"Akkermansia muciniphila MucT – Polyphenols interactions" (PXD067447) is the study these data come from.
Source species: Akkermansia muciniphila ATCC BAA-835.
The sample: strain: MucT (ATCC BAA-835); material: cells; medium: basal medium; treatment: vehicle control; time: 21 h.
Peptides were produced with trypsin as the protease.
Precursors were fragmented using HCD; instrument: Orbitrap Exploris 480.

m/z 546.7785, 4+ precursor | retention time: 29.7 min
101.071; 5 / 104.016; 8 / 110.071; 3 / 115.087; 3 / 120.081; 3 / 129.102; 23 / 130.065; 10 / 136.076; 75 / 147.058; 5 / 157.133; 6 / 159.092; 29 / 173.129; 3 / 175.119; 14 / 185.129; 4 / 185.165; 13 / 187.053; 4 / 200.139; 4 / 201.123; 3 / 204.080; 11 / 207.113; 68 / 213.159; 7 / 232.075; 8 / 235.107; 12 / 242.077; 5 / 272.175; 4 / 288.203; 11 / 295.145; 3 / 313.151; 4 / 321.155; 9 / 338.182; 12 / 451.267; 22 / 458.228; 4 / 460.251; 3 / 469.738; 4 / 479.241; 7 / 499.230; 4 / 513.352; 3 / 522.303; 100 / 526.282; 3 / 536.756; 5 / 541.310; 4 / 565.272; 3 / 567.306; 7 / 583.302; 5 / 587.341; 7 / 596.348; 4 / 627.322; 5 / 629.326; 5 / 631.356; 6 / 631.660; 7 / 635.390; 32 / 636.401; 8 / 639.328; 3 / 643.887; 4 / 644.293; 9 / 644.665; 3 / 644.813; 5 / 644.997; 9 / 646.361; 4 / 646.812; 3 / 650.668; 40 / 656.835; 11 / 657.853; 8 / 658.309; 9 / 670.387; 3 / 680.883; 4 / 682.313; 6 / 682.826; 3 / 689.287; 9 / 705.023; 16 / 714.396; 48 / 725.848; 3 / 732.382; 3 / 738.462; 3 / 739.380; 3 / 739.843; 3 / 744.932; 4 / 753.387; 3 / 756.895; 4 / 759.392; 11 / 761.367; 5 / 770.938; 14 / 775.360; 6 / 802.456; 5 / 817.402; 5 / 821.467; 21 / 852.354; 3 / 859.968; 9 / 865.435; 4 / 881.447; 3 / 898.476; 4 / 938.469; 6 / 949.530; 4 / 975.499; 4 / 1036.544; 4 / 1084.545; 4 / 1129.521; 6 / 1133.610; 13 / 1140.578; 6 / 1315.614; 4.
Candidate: AYGC(pam)DDKVKPSQWLAIYR
Probability: 0.85
PTMs: propionamide on C4 | Chemical formula: C99H150N26O28S | Calculated monoisotopic mass: 2183.0834 Da | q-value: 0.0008 | From protein: PA14 domain-containing protein (Amuc_1246, B2URI6) | Residues: 218-235
Peak identities: y1 +R at 175.119 | y2 +Y at 338.182 | y3 +I at 451.267 | y4 +A at 522.303 | y5 +L at 635.390 | y6 +W at 821.467 | y7 +Q at 949.530 | y9 +PS at 1133.610 | y9 2+ at 567.306 | y10 2+ +K at 631.356 | y11 2+ +V at 680.883 | y12 2+ +K at 744.932 | y13 2+ +D at 802.456 | y14 2+ +D at 859.968 | y15 3+ +C(pam) at 631.660 | y16 2+ +G at 975.499 | y16 3+ at 650.668 | y17 3+ +Y at 705.023 | b2 +AY at 235.107 | b12 2+ at 682.313 | b13 2+ +W at 775.360 | y2-NH3 at 321.155 | y15-NH3 2+ at 938.469 | a2 at 207.113 | internal-LA-CO at 157.133 | internal-LA at 185.129 | internal-GC(pam)-CO at 204.080 | internal-GC(pam) at 232.075 | internal-PSQ at 313.151 | internal-DDKV at 458.228 | internal-PSQW at 499.230 | Imm-Q at 101.071 | Imm-Y at 136.076 | Imm-W at 159.092